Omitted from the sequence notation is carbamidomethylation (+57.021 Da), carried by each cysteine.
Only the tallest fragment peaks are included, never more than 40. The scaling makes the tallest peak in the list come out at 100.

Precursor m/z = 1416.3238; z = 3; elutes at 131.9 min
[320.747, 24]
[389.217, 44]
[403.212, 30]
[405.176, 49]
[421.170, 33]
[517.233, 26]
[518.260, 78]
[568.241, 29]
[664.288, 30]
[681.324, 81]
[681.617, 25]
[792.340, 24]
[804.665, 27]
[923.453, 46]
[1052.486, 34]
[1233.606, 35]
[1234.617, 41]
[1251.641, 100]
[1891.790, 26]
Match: IFQEYIEEKAPGAWQLEDERHMSPEFNTFTGYPMR (weak)
Measured neutral mass: 4245.950 Da
Interpreted peaks:
403.212  y3
389.217  b3
518.260  b4
681.324  b5
923.453  b7
1052.486  b8
1233.606  b10-H2O
405.176  int. FQE
421.170  int. QEY
568.241  int. FQEY
1234.617  b10-H2O+i

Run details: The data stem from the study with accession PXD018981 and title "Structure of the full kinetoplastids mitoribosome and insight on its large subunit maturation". Species listed for the study: Leishmania tarentolae and Trypanosoma cruzi cruzi. Proteins were proteolysed with trypsin. Instrument | Q Exactive.